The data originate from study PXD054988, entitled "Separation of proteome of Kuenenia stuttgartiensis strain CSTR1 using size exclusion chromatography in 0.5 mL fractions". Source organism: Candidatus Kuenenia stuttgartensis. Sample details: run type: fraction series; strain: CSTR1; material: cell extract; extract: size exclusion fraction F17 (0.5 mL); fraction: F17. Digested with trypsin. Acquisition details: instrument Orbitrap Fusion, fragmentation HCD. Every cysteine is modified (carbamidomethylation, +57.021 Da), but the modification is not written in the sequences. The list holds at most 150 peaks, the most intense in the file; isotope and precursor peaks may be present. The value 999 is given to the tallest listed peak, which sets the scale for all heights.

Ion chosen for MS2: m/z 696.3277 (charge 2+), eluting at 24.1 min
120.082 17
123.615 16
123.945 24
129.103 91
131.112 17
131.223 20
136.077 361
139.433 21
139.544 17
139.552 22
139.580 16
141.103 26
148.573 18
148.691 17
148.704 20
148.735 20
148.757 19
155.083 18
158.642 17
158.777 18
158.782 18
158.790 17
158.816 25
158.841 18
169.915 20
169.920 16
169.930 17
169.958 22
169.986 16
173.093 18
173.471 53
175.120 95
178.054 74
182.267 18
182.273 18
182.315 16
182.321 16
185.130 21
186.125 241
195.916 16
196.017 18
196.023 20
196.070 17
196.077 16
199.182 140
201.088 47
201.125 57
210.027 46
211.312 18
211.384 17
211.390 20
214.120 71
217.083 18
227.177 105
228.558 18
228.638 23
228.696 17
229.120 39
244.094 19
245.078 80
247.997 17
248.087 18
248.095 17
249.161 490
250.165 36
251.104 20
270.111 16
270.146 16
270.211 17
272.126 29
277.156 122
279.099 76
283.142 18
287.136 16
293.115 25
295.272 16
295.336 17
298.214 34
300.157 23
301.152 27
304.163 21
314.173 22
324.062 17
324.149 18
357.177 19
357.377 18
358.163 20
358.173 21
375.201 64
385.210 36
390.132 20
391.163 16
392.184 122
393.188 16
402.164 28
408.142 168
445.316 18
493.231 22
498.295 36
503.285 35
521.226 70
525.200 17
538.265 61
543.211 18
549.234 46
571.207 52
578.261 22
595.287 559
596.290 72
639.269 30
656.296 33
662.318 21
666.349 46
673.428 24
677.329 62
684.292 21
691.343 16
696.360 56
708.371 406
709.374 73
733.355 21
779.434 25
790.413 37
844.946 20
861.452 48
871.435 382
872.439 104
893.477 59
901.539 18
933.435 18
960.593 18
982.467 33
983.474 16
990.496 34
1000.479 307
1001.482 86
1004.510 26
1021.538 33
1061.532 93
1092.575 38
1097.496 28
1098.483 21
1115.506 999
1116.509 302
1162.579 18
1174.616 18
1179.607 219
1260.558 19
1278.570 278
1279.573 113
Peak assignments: Imm-Y 136.08 | internal AE-28 173.09 | y1 175.12 | internal AE 201.09 | internal DE-28 217.08 | internal DE 245.08 | a2 249.16 | a2 13C 250.17 | internal YD-28 251.10 | b2 277.16 | internal YD 279.10 | y2-17 287.14 | internal EY 293.12 | y2 304.16 | y3-17 358.17 | y3 375.20 | internal YDE-18 390.13 | b3 392.18 | b3 13C 393.19 | internal YDE 408.14 | a4 493.23 | b4 521.23 | y4 538.27 | internal YDEY 571.21 | y5-17 578.26 | y5 595.29 | y5 13C 596.29 | a5 656.30 | b5 684.29 | y6-17 691.34 | y6 708.37 | y6 13C 709.37 | y7 871.44 | y7 13C 872.44 | y8-18 982.47 | y8-18 13C 983.47 | y8 1000.48 | y8 13C 1001.48 | y9-18 1097.50 | y9-17 1098.48 | y9 1115.51 | y9 13C 1116.51 | y10-18 1260.56 | y10 1278.57 | y10 13C 1279.57
Possible sequences: {"IYDEYLGYAER": "99%"}
PTMs: none | Formula: C64H90N14O21 | Calculated monoisotopic mass: 1390.6405 Da | Error: +0.3 ppm | Matched intensity: 64% | Taxon: Kuenenia stuttgartiensis | Neutral mass: 1390.641 Da | Specificity: one end was not made by the enzyme | Residues whose order the peaks leave open: none